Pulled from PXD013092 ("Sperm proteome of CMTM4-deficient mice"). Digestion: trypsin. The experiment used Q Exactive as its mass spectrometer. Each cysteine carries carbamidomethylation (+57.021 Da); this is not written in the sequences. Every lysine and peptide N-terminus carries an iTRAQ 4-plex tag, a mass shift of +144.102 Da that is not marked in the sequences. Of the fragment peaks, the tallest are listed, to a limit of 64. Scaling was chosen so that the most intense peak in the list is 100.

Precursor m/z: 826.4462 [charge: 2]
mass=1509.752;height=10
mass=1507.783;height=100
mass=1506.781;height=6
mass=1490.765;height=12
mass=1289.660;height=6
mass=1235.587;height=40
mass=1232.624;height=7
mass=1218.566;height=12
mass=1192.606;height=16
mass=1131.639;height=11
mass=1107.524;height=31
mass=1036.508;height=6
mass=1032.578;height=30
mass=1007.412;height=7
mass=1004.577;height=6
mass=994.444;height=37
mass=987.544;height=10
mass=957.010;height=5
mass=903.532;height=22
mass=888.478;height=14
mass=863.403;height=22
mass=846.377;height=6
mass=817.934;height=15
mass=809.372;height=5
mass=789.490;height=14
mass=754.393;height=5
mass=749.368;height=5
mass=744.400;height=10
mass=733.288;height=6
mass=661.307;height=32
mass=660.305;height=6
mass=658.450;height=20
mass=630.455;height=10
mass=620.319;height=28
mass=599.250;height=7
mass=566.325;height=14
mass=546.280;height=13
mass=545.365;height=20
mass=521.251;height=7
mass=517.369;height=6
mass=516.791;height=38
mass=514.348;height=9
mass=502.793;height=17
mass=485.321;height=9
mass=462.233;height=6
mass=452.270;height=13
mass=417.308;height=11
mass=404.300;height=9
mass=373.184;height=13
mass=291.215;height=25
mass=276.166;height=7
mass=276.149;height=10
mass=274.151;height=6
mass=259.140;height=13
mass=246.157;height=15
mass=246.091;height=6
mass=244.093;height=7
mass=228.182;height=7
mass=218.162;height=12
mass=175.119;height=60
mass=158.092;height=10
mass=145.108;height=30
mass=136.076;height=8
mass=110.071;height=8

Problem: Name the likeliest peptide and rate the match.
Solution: KQLMNEVMNTR
Posterior probability: 99%

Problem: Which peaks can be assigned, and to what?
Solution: y1 (175.119); y2 (276.166); y4 (521.251); y5 (620.319); y6 (749.368); y7 (863.403); y8 (994.444); y9 (1107.524); y10 (1235.587); b1 (417.308); b2 (545.365); b3 (658.450); b4 (789.490); b5 (903.532); b5²⁺ (452.270); b6 (1032.578); b6²⁺ (516.791); b7 (1131.639); b7²⁺ (566.325); y1-NH3 (158.092); y2-NH3 (259.140); y3-NH3 (373.184); y7-NH3 (846.377); y10-NH3 (1218.566); a2 (517.369); a3 (630.455); a6 (1004.577); precursor-NH3²⁺ (817.934); NE internal (244.093); MN internal (246.091); cleaved tag (145.108)

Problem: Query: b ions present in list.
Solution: b1, b2, b3, b4, b5, b6 and b7.

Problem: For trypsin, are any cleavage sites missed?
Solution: missed=1; after K1.